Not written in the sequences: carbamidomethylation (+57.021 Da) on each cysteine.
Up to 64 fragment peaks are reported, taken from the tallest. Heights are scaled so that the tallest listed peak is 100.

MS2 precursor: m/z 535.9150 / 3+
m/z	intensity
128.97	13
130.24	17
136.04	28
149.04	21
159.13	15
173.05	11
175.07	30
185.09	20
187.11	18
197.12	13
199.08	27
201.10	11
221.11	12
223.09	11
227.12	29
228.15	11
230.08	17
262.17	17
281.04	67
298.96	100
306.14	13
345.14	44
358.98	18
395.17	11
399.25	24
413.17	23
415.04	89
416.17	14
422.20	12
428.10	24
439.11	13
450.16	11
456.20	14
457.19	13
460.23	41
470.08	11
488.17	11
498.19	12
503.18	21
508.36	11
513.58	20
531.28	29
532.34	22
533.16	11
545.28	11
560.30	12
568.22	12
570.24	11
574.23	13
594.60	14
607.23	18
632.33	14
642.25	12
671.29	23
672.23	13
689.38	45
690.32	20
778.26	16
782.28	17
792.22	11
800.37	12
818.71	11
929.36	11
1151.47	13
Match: DNPEWFQGTADAVR
Estimated probability: 99%
Modifications: none
Chemical formula: C70H100N20O24
Theoretical neutral mass: 1604.7219 Da
Bond coverage: 9 of 13
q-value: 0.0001
Peak annotations: immonium W 159.13; y3++ 173.05; y1 175.07; b2 230.08; y3 or y7++ 345.14; b4-NH3 439.11; b7-H2O++ 450.16; b4 456.20; y4 460.23; b8++ 488.17; y5 531.28; b10++ 574.23; y6 632.33; b5 642.25; y7 689.38; y7 isotope 690.32; y8-NH3 800.37

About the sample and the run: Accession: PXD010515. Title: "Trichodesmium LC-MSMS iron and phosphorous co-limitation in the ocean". Sample: Trichodesmium erythraeum IMS101. Conditions of this sample: strain: IMS101. The proteins were cleaved with trypsin. The instrument used was Orbitrap Fusion. Expect fragment mass errors of up to 0.5 m/z.